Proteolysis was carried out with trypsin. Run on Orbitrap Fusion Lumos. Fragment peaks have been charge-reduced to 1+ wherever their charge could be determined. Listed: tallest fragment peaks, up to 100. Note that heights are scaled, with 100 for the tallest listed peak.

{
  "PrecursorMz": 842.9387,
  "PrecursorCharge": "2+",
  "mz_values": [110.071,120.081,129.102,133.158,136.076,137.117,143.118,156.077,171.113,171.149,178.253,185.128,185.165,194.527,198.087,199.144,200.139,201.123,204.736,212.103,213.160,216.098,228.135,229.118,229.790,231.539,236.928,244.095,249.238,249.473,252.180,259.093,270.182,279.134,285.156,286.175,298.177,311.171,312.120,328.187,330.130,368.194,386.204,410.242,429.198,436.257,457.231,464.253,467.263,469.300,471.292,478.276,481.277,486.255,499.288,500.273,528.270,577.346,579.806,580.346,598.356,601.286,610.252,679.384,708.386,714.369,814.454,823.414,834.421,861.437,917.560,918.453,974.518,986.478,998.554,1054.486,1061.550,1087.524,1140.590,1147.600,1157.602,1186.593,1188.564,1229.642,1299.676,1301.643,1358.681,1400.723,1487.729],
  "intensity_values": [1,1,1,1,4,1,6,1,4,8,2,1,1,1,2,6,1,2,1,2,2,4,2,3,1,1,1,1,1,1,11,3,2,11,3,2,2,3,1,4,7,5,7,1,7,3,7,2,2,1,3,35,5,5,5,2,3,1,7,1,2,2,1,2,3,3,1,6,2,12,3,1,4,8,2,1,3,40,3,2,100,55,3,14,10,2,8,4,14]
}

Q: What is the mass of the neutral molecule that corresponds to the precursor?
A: With 1.00728 as the proton mass, (m/z − 1.00728) × 2 = 1683.863 Da.

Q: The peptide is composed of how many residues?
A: 15 amino acid residues.

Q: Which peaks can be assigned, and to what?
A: 136.076 is immonium Y | 137.117 is y_1-H2O | 143.118 is a_2 | 171.113 is b_2 | 185.165 is int LV-CO | 198.087 is int NT-H2O | 200.139 is int IN-CO | 201.123 is int VT | 213.160 is int LV | 216.098 is int NT | 228.135 is int IN | 252.180 is y_2 | 285.156 is b_3 | 368.194 is b_4-H2O | 386.204 is b_4 | 471.292 is a_5 | 478.276 is y_4 | 481.277 is b_5-H2O | 499.288 is b_5 | 577.346 is y_5 | 580.346 is b_6-H2O | 598.356 is b_6 | 708.386 is y_6 | 823.414 is y_7 | 834.421 is parent-NH3++ | 986.478 is y_8 | 1087.524 is y_9 | 1186.593 is y_10 | 1299.676 is y_11 | 1400.723 is y_12

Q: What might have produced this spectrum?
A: GINTLVTYDMVPEPK[Label:13C(6)15N(2)] - almost certain